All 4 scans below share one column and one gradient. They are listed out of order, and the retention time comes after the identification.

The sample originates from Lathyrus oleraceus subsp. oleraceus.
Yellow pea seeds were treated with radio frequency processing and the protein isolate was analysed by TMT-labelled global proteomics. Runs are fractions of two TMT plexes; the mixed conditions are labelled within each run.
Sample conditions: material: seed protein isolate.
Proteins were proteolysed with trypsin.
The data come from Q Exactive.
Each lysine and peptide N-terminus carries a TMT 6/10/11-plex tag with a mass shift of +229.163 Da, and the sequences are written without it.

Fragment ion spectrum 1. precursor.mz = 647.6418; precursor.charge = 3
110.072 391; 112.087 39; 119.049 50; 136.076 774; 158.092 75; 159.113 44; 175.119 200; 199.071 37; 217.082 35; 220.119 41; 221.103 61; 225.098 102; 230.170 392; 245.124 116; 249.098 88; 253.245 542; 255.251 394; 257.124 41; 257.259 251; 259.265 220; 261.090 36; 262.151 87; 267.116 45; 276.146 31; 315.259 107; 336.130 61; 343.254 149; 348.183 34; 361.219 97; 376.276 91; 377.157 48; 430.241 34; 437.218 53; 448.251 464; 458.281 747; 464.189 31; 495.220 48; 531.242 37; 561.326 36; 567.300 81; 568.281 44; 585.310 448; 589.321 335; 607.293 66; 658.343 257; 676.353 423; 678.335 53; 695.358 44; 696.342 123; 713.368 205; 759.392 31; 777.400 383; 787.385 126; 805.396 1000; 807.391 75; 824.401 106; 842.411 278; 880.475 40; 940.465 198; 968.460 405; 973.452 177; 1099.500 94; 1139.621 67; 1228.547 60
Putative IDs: {"IDMSEYMEQHSVSR": "99%"}
Annotation: immonium H (110.07), immonium R-NH3 (112.09), immonium Y (136.08), y1-NH3 (158.09), y1 (175.12), int SE-H2O (199.07), int SE (217.08), int HS (225.10), cleaved tag (230.17), y2-NH3 (245.12), int ME (261.09), y2 (262.15), a1 (315.26), b1 (343.25), y6-H2O++ (348.18), y3 (361.22), y4-H2O (430.24), y4 (448.25), b2 (458.28), a3 (561.33), y5-H2O (567.30), y5-NH3 (568.28), y5 (585.31), b3 (589.32), b4-H2O (658.34), b4 (676.35), y6-H2O (695.36), y6-NH3 (696.34), y6 (713.37), a5 (777.40), b5-H2O (787.39), b5 (805.40), y7-H2O (824.40), y7 (842.41), a6 (940.47), b6 (968.46), y8 (973.45), b7 (1099.50), b8 (1228.55)
RT (min): 48.8

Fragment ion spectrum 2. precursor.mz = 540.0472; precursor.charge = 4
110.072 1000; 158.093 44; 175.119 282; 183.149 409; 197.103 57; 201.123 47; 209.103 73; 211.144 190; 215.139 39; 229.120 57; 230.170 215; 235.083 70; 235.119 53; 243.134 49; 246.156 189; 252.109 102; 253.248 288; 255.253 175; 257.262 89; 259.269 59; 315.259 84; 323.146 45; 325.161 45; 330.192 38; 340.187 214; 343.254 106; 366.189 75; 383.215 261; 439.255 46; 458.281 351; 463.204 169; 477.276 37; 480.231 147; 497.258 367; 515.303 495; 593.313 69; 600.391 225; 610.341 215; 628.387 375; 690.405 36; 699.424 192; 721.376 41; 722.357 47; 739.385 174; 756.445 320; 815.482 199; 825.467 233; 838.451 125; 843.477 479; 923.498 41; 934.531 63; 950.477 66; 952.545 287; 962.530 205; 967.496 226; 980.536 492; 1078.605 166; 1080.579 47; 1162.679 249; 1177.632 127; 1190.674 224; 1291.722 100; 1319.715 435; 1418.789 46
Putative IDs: {"LDGLAGSHPIEVEINHAR": "99%"}
Annotation: immonium H (110.07), y1-NH3 (158.09), y1 (175.12), int PI-CO (183.15), int EV-CO (201.12), int HA (209.10), int PI (211.14), int IE-CO (215.14), int EV (229.12), cleaved tag (230.17), int HP (235.12), int IE (243.13), y2 (246.16), int NH (252.11), a1 (315.26), int NHA (323.15), int PIE (340.19), b1 (343.25), y3-NH3 (366.19), y3 (383.22), int PIEV (439.26), b2 (458.28), y4-NH3 (480.23), y4 (497.26), b3 (515.30), y5-NH3 (593.31), a4 (600.39), y5 (610.34), b4 (628.39), b5 (699.42), y6-H2O (721.38), y6-NH3 (722.36), y6 (739.39), b6 (756.45), a7 (815.48), b7-H2O (825.47), y7 (838.45), b7 (843.48), y8-NH3 (950.48), a8 (952.55), b8-H2O (962.53), y8 (967.50), b8 (980.54), y9 (1080.58), a10 (1162.68), y10 (1177.63), b10 (1190.67), a11 (1291.72), b11 (1319.72), b12 (1418.79)
RT (min): 48.8

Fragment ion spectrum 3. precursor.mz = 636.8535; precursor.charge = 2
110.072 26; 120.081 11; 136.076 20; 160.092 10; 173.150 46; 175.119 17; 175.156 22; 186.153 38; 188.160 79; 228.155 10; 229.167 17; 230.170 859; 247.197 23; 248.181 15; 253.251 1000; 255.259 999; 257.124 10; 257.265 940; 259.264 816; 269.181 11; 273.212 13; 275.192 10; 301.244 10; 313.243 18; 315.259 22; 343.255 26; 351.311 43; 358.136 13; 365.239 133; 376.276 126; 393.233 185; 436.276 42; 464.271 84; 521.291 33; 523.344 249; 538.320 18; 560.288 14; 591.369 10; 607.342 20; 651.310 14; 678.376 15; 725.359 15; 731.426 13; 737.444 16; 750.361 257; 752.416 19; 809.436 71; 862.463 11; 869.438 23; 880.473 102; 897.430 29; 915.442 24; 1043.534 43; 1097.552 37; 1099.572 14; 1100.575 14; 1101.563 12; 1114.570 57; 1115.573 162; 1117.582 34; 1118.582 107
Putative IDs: {"YAGNDFK": "90%"}
Annotation: immonium F (120.08), immonium Y (136.08), cleaved tag (230.17), a1 (365.24), y1 (376.28), b1 (393.23), a2 (436.28), b2 (464.27), b3 (521.29), y2 (523.34), b5 (750.36), y4 (752.42), y5 (809.44), y6-H2O (862.46), a6 (869.44), y6 (880.47), b6 (897.43)
RT (min): 38.0

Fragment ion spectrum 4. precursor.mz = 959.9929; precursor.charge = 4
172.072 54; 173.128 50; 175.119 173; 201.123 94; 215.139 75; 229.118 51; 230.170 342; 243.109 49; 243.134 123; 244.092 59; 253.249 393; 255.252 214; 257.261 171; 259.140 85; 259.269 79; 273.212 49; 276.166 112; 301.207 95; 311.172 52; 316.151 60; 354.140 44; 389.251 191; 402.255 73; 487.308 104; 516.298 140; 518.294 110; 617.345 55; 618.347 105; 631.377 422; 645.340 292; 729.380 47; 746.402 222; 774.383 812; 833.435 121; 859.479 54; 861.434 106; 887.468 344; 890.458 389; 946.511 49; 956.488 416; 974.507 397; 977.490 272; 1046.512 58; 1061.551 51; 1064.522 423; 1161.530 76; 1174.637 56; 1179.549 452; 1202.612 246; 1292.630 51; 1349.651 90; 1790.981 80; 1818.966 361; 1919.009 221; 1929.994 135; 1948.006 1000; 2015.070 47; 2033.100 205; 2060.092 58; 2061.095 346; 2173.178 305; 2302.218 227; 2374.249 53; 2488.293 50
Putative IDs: {"ATNEELSLDQMKEILEANGLDSSGSDLEITR": "99%"}
Annotation: int NG (172.07), int LS-CO (173.13), y1 (175.12), int LS (201.12), int IT (215.14), int LD (229.12), cleaved tag (230.17), int ANG (243.11), int EL (243.13), int NE (244.09), y2-NH3 (259.14), a1 (273.21), y2 (276.17), b1 (301.21), int SLD (316.15), y3 (389.25), b2 (402.26), int KE (487.31), b3 (516.30), y4 (518.29), a4 (617.35), int MKE (618.35), y5 (631.38), b4 (645.34), y6-NH3 (729.38), y6 (746.40), b5 (774.38), y7 (833.44), b6 (887.47), y8 (890.46), b7-H2O (956.49), b7 (974.51), y9 (977.49), y10-H2O (1046.51), y10 (1064.52), y11-H2O (1161.53), y11 (1179.55), b9 (1202.61), y12 (1292.63), y13 (1349.65), a12 (1790.98), b12 (1818.97), b13-H2O (1929.99), b13 (1948.01), a14 (2033.10), b14 (2061.10), b17 (2374.25), b18 (2488.29)
RT (min): 85.0